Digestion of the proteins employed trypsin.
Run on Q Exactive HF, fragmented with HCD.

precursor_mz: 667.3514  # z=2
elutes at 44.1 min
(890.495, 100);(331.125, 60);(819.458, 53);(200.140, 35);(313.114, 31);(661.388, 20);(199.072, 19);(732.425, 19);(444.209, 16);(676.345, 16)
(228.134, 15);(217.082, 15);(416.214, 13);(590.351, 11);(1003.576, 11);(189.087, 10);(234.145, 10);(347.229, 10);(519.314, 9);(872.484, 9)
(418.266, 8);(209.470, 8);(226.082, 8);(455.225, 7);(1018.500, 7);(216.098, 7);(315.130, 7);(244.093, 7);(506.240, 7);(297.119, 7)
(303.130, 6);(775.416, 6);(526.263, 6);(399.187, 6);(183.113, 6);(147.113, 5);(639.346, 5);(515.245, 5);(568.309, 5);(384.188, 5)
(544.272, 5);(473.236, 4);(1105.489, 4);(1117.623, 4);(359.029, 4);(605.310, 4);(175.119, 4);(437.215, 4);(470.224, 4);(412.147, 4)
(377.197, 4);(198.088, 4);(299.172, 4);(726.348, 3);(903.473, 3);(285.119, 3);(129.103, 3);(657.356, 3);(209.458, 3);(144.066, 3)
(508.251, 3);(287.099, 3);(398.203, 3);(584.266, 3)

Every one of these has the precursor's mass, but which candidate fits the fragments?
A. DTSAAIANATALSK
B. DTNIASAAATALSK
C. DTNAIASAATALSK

DTNIASAAATALSK (B). Matched fragment ions of the b and y series: 9 for A, 16 for B and 13 for C.

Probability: 99%
Peaks accounted for:
y(1): 147.113
y(2): 234.145
y(3): 347.229
y(4): 418.266
y(5): 519.314
y(6): 590.351
y(7): 661.388
y(8): 732.425
y(9): 819.458
y(10): 890.495
y(11): 1003.576
y(12): 1117.623
b(2): 217.082
b(3): 331.125
b(4): 444.209
b(5): 515.245
y(1)-H2O: 129.103
y(10)-H2O: 872.484
b(2)-H2O: 199.072
b(3)-H2O: 313.114
b(6)-H2O: 584.266
b(8)-H2O: 726.348
a(2): 189.087
a(3): 303.130
a(4): 416.214
internal TN-H2O: 198.088
internal NI-CO: 200.140
internal TN: 216.098
internal NI: 228.134
internal NIA: 299.172